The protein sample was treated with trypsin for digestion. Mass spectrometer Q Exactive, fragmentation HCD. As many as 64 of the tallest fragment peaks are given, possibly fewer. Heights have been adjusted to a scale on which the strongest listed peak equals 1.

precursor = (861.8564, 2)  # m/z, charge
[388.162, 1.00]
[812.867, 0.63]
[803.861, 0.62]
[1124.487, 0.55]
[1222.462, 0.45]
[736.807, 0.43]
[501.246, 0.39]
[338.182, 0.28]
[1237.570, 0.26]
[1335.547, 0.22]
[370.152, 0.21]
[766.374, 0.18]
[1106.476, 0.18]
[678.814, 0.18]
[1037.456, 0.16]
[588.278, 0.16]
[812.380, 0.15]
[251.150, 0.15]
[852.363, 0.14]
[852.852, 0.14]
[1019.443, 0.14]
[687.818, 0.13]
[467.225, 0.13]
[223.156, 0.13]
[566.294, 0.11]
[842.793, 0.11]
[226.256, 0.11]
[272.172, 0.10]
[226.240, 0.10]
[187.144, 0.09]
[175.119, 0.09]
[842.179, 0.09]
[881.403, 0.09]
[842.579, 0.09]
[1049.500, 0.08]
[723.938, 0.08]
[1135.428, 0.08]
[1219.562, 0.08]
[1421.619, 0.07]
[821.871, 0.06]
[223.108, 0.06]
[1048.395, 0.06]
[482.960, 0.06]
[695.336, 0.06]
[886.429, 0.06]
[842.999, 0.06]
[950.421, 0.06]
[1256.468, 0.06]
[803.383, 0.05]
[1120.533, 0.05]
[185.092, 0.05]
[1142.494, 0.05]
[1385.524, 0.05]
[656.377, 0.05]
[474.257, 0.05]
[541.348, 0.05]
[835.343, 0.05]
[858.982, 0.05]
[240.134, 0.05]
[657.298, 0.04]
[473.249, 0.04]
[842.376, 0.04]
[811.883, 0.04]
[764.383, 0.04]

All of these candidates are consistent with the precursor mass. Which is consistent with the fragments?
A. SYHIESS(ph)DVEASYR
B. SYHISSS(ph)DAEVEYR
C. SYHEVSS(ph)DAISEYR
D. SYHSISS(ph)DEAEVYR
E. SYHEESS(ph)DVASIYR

Choice B (SYHISSS(ph)DAEVEYR). The matched b and y ions number 8 for A, 16 for B, 8 for C, 12 for D and 6 for E.

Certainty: fairly confident, 95%
Other candidates: SYHISS(ph)SDAEVEYR (doubtful, 5%)
Identified fragments, assuming the first: 175.119 is y1, 338.182 is y2, 467.225 is y3, 566.294 is y4, 695.336 is y5, 766.374 is y6, 881.403 is y7, 1048.395 is y8, 1135.428 is y9, 1222.462 is y10, 1335.547 is y11, 736.807 is y12^2, 388.162 is b3, 501.246 is b4, 588.278 is b5, 1385.524 is b12, 950.421 is y8-98, 1037.456 is y9-98, 1124.487 is y10-98, 1237.570 is y11-98, 687.818 is y12-98^2, 370.152 is b3-18, 657.298 is b6-18, 223.108 is a2, 473.249 is a4, 812.867 is p-98^2, 852.852 is p-18^2, 223.156 is internal-HI-28, 251.150 is internal-HI